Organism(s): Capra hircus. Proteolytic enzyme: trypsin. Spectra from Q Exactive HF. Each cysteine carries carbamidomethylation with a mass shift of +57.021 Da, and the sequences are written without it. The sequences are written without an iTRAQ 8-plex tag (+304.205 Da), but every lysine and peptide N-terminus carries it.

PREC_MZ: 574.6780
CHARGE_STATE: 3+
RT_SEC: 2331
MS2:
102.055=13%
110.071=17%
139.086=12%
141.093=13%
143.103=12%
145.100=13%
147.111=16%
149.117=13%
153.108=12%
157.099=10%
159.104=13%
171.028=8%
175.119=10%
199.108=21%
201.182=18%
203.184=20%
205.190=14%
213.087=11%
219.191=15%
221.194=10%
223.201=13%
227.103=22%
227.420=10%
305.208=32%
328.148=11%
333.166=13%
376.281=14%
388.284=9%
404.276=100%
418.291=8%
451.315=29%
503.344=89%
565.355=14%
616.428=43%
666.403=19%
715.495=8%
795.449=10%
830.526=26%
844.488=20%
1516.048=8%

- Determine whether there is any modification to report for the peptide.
  None to report.

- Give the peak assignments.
  - 451.315: y1 +K
- 565.355: y2 +N
- 666.403: y3 +T
- 795.449: y4 +E
- 404.276: b1 +V
- 503.344: b2 +V
- 616.428: b3 +I
- 715.495: b4 +V
- 830.526: b5 +D
- 376.281: a1
- 213.087: DP internal
- 328.148: PET internal
- 102.055: imm(E)
- 305.208: intact tag

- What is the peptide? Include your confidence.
  VVIVDPETNK
Reliability: 99%